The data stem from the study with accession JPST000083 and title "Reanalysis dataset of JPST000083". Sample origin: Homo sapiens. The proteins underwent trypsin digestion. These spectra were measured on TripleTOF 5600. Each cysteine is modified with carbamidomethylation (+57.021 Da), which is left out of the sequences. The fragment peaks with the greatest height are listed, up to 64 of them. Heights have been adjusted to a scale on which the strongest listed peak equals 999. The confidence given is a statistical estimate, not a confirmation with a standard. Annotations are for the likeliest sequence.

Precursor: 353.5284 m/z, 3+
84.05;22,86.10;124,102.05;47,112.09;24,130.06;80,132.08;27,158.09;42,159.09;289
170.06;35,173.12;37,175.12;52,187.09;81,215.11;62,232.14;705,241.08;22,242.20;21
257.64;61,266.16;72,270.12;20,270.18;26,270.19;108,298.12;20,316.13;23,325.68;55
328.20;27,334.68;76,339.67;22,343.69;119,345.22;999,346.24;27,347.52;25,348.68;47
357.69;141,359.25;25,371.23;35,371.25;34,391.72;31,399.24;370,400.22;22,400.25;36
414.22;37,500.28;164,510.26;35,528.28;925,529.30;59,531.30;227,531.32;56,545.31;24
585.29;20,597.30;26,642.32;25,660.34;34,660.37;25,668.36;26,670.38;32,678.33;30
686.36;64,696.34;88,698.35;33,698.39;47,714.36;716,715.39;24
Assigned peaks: Imm-E-H2O = 84.05 | Imm-L/I = 86.10 | Imm-E = 102.05 | Imm-R-NH3 = 112.09 | y1-NH3 = 158.09 | Imm-W = 159.09 | y3++ = 173.12 | y1 = 175.12 | y2-NH3 = 215.11 | y2 = 232.14 | y4-NH3++ = 257.64 | y4++ = 266.16 | b2 = 270.19 | int. EW = 316.13 | y3-NH3 = 328.20 | y3 = 345.22 | precursor-H2O+++ = 347.52 | b5-H2O++ = 348.68 | b5++ = 357.69 | b3 = 399.24 | b6++ = 414.22 | b4-H2O = 510.26 | b4 = 528.28 | y4 = 531.30 | y5 = 660.34 | a5 = 686.36 | b5-H2O = 696.34 | b5 = 714.36
Peptide call: RLEEWLGR
Certainty: 0.99
Next best: n/a
Modifications: none
Calculated monoisotopic mass: 1057.5669 Da
Precursor mass error: -3.3 ppm
Share of listed intensity explained: 79%
Bonds covered: 6 of 7
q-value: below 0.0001
Species: Homo sapiens
Residues whose order the peaks leave open: R1-L2